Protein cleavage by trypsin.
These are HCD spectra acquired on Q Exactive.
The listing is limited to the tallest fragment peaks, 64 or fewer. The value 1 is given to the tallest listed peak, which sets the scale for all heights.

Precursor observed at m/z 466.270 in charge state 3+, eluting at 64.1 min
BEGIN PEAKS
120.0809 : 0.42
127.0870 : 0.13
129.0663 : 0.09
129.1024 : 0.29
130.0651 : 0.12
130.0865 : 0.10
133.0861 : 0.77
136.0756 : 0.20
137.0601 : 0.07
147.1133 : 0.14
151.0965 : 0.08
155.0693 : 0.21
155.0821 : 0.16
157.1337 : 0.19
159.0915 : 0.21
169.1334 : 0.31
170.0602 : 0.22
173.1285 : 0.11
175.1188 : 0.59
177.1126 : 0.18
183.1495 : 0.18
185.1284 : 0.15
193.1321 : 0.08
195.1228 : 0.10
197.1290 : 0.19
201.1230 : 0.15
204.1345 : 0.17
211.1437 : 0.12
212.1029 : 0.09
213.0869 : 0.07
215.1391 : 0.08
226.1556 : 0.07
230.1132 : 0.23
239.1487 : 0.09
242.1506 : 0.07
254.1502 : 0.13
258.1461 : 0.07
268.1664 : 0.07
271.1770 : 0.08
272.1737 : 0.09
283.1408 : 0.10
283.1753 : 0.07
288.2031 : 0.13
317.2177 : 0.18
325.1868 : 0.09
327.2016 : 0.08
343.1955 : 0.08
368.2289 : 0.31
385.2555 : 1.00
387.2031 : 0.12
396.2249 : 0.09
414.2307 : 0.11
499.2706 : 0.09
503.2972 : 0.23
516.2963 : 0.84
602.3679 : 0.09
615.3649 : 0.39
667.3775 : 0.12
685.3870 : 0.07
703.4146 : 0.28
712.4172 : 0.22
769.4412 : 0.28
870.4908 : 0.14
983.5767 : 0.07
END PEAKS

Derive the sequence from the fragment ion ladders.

The 3+ precursor ion, m/z 466.270, has neutral mass 1395.788 Da.

The y series goes from the C-terminus, and its starting value is water plus a proton (19.018):
y1 175.1188: +156.1010 = R
y2 288.2031: +113.0843 = L/I
y3 385.2555: +97.0524 = P
y4 516.2963: +131.0408 = M
y5 615.3649: +99.0686 = V
y6 712.4172: +97.0523 = P
y7 769.4412: +57.0240 = G
y8 870.4908: +101.0496 = T
y9 983.5767: +113.0859 = L/I
Gap between the last y ion and the whole peptide (MH+): 413.22 = a gap that this step does not resolve

Series: b; read from: N-terminus; start: a proton (1.007):
b2 185.1284: +184.1211 = tentatively A + L/I, order unknown
b4 414.2307: +229.1023 = tentatively Q + T, order unknown
b 685.3870: +271.1563 = a gap that this step does not resolve

Putting the steps together: (184.1211 Da)(229.1023 Da)LTGPVMPLR. This is not a full sequence. L = Leu or Ile.

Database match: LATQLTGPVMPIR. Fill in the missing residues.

184.1211 = LA (calculated 184.121)
229.1023 = TQ (calculated 229.106)
Peptide mass: 1395.791 Da (calculated).

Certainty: confident, 99%
Peak assignments: int GP-CO (127.0870), int GP (155.0821), a2 (157.1337), int PV-CO (169.1334), y1 (175.1188), int PI-CO (183.1495), b2 (185.1284), y3 2+ (193.1321), int PV (197.1290), int PI (211.1437), int TQ-H2O (212.1029), int LT (215.1391), int TQ (230.1132), int QL (242.1506), int GPV (254.1502), b3-H2O (268.1664), y2-NH3 (271.1770), y2 (288.2031), int TQL-H2O (325.1868), int TQL (343.1955), y3-NH3 (368.2289), y3 (385.2555), b4-H2O (396.2249), b4 (414.2307), y4-NH3 (499.2706), y4 (516.2963), y5 (615.3649), b7-H2O (667.3775), b7 (685.3870), y6 (712.4172), y7 (769.4412), y8 (870.4908), y9 (983.5767)